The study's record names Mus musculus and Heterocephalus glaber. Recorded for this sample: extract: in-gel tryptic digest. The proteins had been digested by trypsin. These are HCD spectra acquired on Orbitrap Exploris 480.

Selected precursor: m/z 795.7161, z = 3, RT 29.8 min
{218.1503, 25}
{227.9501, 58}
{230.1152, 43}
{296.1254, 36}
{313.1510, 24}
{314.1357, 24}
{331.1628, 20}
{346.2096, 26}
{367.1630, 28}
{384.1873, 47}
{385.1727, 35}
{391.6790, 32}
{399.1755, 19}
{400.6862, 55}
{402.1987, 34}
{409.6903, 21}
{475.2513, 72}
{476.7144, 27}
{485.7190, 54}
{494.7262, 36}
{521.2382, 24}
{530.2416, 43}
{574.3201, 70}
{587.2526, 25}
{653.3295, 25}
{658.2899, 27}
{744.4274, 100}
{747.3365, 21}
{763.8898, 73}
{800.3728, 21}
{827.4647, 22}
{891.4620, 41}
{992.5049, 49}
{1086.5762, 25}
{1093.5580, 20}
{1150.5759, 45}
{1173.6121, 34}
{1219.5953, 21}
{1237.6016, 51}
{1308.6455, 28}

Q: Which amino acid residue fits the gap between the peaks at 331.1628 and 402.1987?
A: Gap: 71.0359 | Match: alanine (A) | Residue mass: 71.0371

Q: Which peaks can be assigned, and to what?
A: {"y2 +AK": 218.15, "y3 +Q": 346.21, "y4 +E": 475.25, "y5 +V": 574.32, "y7 +GL": 744.43, "y8 +M[+15.9949]": 891.46, "y9 +T": 992.50, "y10 +T": 1093.56, "y11 +G": 1150.58, "y12 +S": 1237.60, "y13 +A": 1308.65, "b2 +QT": 230.12, "b3 +T": 331.16, "b4 +A": 402.20, "y8-64": 827.46, "y11-64": 1086.58, "y12-64": 1173.61, "y12-18": 1219.60, "b3-18": 313.15, "b3-17": 314.14, "b4-18": 384.19, "b4-17": 385.17, "b7-18": 653.33}

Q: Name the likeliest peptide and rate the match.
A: QTTAPATM[+15.9949]STAASGTTM[+15.9949]GLVEQAK
Estimated confidence: 0.99

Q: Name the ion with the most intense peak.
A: m/z 744.4274 is assigned as y7, that is, the last 7 residues (GLVEQAK), charge 1+.

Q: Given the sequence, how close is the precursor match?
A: Theoretical m/z 795.7139; mass error +2.7 ppm.